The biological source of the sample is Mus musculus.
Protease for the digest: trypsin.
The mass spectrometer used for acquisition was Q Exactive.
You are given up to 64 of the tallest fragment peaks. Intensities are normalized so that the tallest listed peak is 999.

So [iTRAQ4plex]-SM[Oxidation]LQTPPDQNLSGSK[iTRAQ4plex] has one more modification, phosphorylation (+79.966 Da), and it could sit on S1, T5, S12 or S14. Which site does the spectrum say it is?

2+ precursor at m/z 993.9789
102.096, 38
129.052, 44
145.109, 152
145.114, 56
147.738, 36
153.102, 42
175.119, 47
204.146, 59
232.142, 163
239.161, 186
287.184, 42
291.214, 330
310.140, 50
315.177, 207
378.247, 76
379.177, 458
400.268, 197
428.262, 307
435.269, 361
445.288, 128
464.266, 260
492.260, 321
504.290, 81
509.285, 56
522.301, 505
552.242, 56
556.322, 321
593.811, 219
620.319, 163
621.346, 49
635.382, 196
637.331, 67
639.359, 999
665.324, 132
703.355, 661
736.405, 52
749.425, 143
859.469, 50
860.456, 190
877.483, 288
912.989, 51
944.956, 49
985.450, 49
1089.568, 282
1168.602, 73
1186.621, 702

The site is T5: [iTRAQ4plex]-SM[Oxidation]LQT[Phospho]PPDQNLSGSK[iTRAQ4plex]. What is seen for b2 at 379.177, b3 at 492.260 and b4 at 620.319 fits T5 and does not fit S1. Take y4 at 522.301, y7 at 877.483 and y10 at 1186.621: this evidence fits T5 and not S12. Take y3 at 435.269, y4 at 522.301 and y10 at 1186.621: this evidence fits T5 and not S14.

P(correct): 99%
Marked peaks: {"cleaved tag": 145.109, "a1": 204.146, "b1": 232.142, "y1": 291.214, "internal PPD": 310.140, "b2-64": 315.177, "y2": 378.247, "b2": 379.177, "b3-64": 428.262, "y3": 435.269, "a3": 464.266, "b3": 492.260, "y4-18": 504.290, "y4": 522.301, "internal PPDQN": 552.242, "b4-64": 556.322, "y10^2+": 593.811, "b4": 620.319, "y5": 635.382, "internal PPDQNL": 665.324, "b5-98": 703.355, "y6": 749.425, "y7-18": 859.469, "y7-17": 860.456, "y7": 877.483, "precursor-17^2+": 985.450, "y9": 1089.568, "y10-18": 1168.602, "y10": 1186.621}